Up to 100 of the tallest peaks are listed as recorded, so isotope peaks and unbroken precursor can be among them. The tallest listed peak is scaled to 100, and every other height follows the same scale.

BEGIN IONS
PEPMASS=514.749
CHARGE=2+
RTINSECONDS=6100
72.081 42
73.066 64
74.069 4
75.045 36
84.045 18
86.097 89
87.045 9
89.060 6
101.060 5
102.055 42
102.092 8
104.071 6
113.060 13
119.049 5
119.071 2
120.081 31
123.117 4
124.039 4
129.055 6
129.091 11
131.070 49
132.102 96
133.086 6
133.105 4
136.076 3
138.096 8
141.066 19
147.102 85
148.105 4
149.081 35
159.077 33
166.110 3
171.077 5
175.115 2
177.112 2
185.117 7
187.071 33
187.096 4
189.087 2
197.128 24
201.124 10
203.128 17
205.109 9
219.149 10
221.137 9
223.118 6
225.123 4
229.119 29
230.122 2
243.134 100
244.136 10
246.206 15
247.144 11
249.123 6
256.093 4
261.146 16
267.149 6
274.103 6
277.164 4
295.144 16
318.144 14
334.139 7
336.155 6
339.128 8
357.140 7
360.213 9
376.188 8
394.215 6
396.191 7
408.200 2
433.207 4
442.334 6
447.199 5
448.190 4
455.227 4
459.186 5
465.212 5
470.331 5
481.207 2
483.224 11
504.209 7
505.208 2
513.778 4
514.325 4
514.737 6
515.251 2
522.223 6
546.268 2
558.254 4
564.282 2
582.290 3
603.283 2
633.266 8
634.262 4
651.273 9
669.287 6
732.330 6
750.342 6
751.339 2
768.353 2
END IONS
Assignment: GESTFFVEL
Reliability: 99%
Mods: none; Formula: C48H69N9O16; Explained intensity: 47%; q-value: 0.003; Precursor neutral mass: 1027.483 Da
Identified fragments: [(132.102, "y1"), (261.146, "y2"), (360.213, "y3"), (187.071, "b2"), (274.103, "b3"), (522.223, "b5"), (669.287, "b6"), (768.353, "b7"), (243.134, "y2-18"), (256.093, "b3-18"), (357.140, "b4-18"), (504.209, "b5-18"), (651.273, "b6-18"), (750.342, "b7-18"), (159.077, "a2"), (318.144, "internal STF-18"), (336.155, "internal STF"), (376.188, "internal FVE"), (394.215, "internal FFV"), (396.191, "internal TFF"), (483.224, "internal STFF"), (72.081, "immonium V"), (84.045, "immonium E-18"), (86.097, "immonium L/I"), (102.055, "immonium E"), (120.081, "immonium F"), (133.105, "y1 13C"), (244.136, "y2-18 13C"), (505.208, "b5-18 13C"), (751.339, "b7-18 13C")]

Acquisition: The material is from Homo sapiens. Conditions of this sample: strain: HMy2.C1R transfected with HLA-B*40:02; material: B lymphoblastoid cells; extract: HLA class I-bound peptides (W6/32 immunoaffinity, acid elution). These peptides were analyzed without prior protease digestion. For these measurements the instrument was Q Exactive and fragmentation was done by HCD.